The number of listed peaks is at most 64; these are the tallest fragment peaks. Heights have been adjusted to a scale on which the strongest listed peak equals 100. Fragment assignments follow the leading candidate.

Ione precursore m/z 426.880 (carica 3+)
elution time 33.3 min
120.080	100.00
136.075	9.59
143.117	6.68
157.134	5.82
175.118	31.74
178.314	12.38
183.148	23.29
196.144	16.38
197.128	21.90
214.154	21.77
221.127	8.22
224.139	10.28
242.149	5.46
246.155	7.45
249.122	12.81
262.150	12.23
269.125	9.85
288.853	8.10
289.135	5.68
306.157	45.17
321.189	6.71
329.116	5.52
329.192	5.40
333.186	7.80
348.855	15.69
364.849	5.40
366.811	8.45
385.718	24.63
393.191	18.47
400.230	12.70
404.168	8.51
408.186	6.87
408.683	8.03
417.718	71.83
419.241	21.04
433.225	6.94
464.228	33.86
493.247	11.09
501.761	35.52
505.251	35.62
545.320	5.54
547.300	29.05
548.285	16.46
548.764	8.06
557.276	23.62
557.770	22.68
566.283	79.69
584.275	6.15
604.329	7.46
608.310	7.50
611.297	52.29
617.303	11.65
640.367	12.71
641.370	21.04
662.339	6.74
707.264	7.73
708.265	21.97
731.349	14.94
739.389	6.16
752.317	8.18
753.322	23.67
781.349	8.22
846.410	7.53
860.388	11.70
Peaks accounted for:
120.08 immonium F
175.12 y1
249.12 a2
289.14 y2-NH3
306.16 y2
419.24 y3
433.23 b3
493.25 y8-NH3^2+
501.76 y8^2+
548.29 y4
557.28 y9-H2O^2+
557.77 y9-NH3^2+
566.28 y9^2+
617.30 b5
662.34 y5
731.35 b6
846.41 y7
860.39 b7
Candidate peptides:
- FERPSNEIMR: 0.99
PTMs: none
Intensity explained: 41%
Cleavages seen: 8 of 9
Residues whose order the peaks leave open: P4-S5

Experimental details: The study covers Yarrowia lipolytica and Rhodotorula toruloides. Recorded for this sample: strain: IFO0880; material: cells; method: label-free data-dependent acquisition, Orbitrap Fusion Lumos. Proteins were subjected to digestion with trypsin. Spectra were acquired by HCD fragmentation.